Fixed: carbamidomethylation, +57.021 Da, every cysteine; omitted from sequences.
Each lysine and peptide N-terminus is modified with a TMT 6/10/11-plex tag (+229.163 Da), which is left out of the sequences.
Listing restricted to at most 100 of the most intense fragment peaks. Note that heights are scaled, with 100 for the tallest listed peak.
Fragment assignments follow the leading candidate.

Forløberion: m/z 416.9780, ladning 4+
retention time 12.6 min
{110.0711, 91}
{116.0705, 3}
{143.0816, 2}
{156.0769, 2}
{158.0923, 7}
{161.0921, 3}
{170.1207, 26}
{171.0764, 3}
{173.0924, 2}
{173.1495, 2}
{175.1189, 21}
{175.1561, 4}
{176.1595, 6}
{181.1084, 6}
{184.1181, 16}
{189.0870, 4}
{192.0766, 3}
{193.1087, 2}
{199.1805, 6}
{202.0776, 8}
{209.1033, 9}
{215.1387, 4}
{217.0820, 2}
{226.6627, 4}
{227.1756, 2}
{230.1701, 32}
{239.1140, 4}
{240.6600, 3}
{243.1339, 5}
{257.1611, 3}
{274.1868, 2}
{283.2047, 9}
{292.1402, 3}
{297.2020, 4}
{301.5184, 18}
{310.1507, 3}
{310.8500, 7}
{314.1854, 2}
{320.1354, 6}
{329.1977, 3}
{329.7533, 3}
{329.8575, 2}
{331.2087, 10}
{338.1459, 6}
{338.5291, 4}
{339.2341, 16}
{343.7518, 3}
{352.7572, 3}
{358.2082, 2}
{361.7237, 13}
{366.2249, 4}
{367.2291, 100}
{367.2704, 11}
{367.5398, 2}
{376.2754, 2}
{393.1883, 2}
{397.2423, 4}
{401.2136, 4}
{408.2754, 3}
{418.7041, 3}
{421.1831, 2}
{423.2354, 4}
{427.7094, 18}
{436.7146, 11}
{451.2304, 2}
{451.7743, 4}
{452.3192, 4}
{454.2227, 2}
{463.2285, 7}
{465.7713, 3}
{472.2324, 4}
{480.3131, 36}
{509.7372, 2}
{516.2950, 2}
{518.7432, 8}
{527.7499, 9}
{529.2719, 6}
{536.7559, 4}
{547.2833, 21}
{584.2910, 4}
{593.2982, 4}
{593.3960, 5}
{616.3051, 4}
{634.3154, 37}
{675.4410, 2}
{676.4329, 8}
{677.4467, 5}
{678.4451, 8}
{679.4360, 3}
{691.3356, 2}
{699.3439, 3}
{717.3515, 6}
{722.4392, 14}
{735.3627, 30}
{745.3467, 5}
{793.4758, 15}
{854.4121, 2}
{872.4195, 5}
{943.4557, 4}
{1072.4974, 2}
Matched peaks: 175.12 is y1, 274.19 is y2, 331.21 is y3, 547.28 is y5, 634.32 is y6, 735.36 is y7, 872.42 is y8, 436.71 is y8++, 943.46 is y9, 472.23 is y9++, 1072.50 is y10, 536.76 is y10++, 593.30 is y11++, 367.23 is b1, 184.12 is b1++, 480.31 is b2, 240.66 is b2++, 593.40 is b3, 297.20 is b3++, 722.44 is b4, 361.72 is b4++, 793.48 is b5, 397.24 is b5++, 465.77 is b6++, 310.85 is b6+++, 516.30 is b7++, 158.09 is y1-NH3, 257.16 is y2-NH3, 314.19 is y3-NH3, 401.21 is y4-NH3, 529.27 is y5-H2O, 616.31 is y6-H2O, 717.35 is y7-H2O, 854.41 is y8-H2O, 427.71 is y8-H2O++, 463.23 is y9-H2O++, 527.75 is y10-H2O++, 584.29 is y11-H2O++, 339.23 is a1, 452.32 is a2, 161.09 is TS-CO internal, 171.08 is TS-H2O internal, 181.11 is AH-CO internal, 189.09 is TS internal, 199.18 is II-CO internal, 209.10 is AH internal, 215.14 is IE-CO internal, 217.08 is SE internal, 227.18 is II internal, 239.11 is HT internal, 243.13 is IE internal, 292.14 is AHT-H2O internal, 310.15 is AHT internal, 320.14 is EAH-H2O internal, 338.15 is EAH internal, 451.23 is IEAH internal, 110.07 is imm. H, 230.17 is intact tag
Putative IDs: {"HIIEAHTSESGVR": "firm, 99%"}
Formula: C68[13C]4H118N21[15N]O23
Monoisotopic mass: 1663.8845 Da
Share of listed intensity explained: 77%
Bonds covered: 11 of 12
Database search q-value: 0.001
Neutral mass: 1663.883 Da
Order not shown by the fragments: E9-S10

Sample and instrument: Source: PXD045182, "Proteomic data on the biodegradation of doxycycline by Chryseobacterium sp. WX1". Source species: Chryseobacterium sp. P567. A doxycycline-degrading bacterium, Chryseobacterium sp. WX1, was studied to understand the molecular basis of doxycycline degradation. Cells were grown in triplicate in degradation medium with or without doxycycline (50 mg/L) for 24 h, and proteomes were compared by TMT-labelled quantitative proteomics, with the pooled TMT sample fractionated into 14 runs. Recorded for this sample: strain: WX1; material: cells; time: 24 h; medium: doxycycline degradation medium. The protein sample was treated with trypsin for digestion. Instrument: Orbitrap Exploris 480, HCD.